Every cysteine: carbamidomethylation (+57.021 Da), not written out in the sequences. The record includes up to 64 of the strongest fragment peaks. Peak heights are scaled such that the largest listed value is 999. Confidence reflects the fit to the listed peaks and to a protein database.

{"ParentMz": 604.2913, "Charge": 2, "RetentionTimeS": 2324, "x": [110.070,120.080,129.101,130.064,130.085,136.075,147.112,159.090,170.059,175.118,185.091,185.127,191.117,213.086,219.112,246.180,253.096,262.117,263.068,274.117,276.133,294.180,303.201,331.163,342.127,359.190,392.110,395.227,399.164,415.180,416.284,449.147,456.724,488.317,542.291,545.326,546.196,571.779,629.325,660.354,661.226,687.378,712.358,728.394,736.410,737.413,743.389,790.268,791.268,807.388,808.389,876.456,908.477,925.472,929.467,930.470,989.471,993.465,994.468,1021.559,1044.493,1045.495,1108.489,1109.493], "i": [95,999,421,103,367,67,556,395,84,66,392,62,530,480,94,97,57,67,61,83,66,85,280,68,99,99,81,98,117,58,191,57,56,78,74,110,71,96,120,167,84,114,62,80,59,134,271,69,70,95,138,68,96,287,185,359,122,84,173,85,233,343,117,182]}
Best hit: AFGGM(ox)VSFTFK
Confidence in the match: 99%
PTMs: oxidation on M5
Theoretical neutral mass: 1206.5743 Da
Precursor error: -5.2 ppm
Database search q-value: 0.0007
From protein: Cystathionine gamma-lyase (Fjoh_0710, A5FM18)
Location: 293-303
Species: Flavobacterium johnsoniae
Observed mass: 1206.568 Da
Fragment ions: y1 147.112; y2 294.180; y3 395.227; y4 542.291; y5 629.325; y6 728.394; y9 989.471; b2 219.112; b3 276.133; y1-H2O 129.101; y1-NH3 130.085; y9-CH4SO 925.472; a2 191.117; internal-FGG 262.117; imm F 120.080

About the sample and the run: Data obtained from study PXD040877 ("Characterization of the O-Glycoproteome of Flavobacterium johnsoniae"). The sample is from Flavobacterium johnsoniae UW101. Recorded for this sample: strain: UW101; material: soluble fraction; extract: SDS-PAGE gel bands, trypsin digest. The protein sample was treated with trypsin for digestion. MS instrument: Orbitrap Fusion Lumos.